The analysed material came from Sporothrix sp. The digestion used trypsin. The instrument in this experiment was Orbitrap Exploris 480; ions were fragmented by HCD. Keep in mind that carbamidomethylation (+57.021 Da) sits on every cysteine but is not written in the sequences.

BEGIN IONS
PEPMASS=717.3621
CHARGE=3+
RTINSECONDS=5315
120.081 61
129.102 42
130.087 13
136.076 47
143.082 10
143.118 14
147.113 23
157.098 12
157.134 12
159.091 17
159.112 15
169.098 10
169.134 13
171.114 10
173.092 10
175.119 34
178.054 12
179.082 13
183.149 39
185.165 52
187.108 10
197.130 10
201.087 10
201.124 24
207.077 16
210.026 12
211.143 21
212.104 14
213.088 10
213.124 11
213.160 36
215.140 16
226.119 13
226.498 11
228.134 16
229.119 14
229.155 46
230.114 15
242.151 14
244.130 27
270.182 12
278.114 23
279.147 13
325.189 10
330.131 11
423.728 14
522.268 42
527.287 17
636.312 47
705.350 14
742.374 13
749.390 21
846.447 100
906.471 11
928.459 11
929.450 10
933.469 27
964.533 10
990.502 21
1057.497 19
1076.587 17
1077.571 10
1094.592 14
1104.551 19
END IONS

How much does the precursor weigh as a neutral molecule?
Neutral mass = 3 × (m/z − 1.00728) = 2149.064 Da.

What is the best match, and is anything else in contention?
VLAEEYLDINGSPINPYSR
Estimated confidence: firm

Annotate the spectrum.
136.076: imm(Y); 175.119: y1; 185.165: a2; 213.160: b2; 325.189: int(PIN); 330.131: int(AEE); 423.728: y7++; 522.268: y4; 636.312: y5; 705.350: b6; 749.390: y6; 846.447: y7; 990.502: y9; 1104.551: y10

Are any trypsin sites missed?
Missed cleavages: none.

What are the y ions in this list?
y1, y4, y5, y6, y7, y9 and y10.

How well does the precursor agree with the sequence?
Taking 717.3637 as the calculated m/z, the error equals -2.2 ppm.